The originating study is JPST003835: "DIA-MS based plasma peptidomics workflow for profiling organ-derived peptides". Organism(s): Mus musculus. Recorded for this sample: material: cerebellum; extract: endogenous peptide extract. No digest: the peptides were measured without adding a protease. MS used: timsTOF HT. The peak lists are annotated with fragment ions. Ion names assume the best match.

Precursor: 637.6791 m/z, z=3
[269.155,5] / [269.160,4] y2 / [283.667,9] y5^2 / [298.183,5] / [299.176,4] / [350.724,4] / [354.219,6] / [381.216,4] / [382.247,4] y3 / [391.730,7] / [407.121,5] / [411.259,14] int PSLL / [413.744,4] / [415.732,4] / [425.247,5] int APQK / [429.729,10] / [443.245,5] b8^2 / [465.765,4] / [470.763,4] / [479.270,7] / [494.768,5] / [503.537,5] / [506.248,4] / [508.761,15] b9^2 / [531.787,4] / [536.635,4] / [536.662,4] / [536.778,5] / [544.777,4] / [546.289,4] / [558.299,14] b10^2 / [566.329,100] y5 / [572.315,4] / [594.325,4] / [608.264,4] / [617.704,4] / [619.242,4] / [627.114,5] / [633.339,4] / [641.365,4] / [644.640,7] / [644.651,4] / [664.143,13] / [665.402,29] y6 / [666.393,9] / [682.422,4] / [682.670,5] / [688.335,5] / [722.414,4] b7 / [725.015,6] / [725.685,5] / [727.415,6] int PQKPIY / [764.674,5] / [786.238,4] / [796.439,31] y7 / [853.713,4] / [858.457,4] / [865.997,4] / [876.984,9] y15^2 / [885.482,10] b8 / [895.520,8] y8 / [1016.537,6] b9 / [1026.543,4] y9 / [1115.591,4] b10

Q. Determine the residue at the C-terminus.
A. Histidine, written H.

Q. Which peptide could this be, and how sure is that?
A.
1. SAPQKPIYMVMVPSLLH 99%